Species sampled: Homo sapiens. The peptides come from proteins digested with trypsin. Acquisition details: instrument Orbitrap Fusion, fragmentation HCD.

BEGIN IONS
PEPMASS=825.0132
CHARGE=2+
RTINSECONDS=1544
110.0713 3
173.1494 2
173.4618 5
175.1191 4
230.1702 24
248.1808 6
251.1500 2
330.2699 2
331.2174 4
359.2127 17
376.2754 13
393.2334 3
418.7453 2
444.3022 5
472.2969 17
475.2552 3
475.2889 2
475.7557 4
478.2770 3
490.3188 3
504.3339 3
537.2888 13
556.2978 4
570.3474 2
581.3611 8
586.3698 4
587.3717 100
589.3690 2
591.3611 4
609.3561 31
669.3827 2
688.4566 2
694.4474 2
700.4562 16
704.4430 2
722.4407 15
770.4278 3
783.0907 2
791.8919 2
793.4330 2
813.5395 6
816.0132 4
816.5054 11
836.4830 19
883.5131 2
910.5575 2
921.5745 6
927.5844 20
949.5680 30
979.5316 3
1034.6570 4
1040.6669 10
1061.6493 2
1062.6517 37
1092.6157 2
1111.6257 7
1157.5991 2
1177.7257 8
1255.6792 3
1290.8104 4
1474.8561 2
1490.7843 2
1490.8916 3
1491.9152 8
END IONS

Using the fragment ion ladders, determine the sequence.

The uncharged mass of the precursor at m/z 825.0132 (2+) is 1648.012 Da.

Series: y; read from: C-terminus; start: water plus a proton (19.018):
y1 376.2754: +357.2576 = K(+229.16)
y2 490.3188: +114.0434 = N
y3 587.3717: +97.0529 = P
y4 700.4562: +113.0845 = L/I
y5 813.5395: +113.0833 = L/I
y6 927.5844: +114.0449 = N
y7 1040.6669: +113.0825 = L/I
y8 1177.7257: +137.0588 = H
y9 1290.8104: +113.0847 = L/I
Spacing between the final y ion and MH+: 358.21 = E with the terminal +229.16

From the N-terminus, the b series, with one proton (1.007) as its origin:
b1 359.2127: +358.2054 = E with the terminal +229.16
b2 472.2969: +113.0842 = L/I
b3 609.3561: +137.0592 = H
b4 722.4407: +113.0846 = L/I
b5 836.4830: +114.0423 = N
b6 949.5680: +113.0850 = L/I
b7 1062.6517: +113.0837 = L/I
From the end of the b ladder to the whole peptide (MH+, less water): 568.36 = unidentified residues

The spectrum is assigned to [TMT6plex]-ELHINLIPNK[TMT6plex], calculated mass 1648.008 Da. Note that the steps do not separate L from I.

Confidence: 99%
Identified fragments: imm(H) = 110.0713, cleaved tag = 230.1702, LH internal = 251.1500, a1 = 331.2174, b1 = 359.2127, y1 = 376.2754, b5(2+) = 418.7453, a2 = 444.3022, b2 = 472.2969, b6(2+) = 475.2889, LHIN internal = 478.2770, y2 = 490.3188, y3-17 = 570.3474, a3 = 581.3611, y3 = 587.3717, y8(2+) = 589.3690, b3 = 609.3561, a4 = 694.4474, y4 = 700.4562, b4 = 722.4407, y5 = 813.5395, prec-18(2+) = 816.0132, prec-17(2+) = 816.5054, b5 = 836.4830, y6-17 = 910.5575, a6 = 921.5745, y6 = 927.5844, b6 = 949.5680, a7 = 1034.6570, y7 = 1040.6669, b7 = 1062.6517, y8 = 1177.7257, y9 = 1290.8104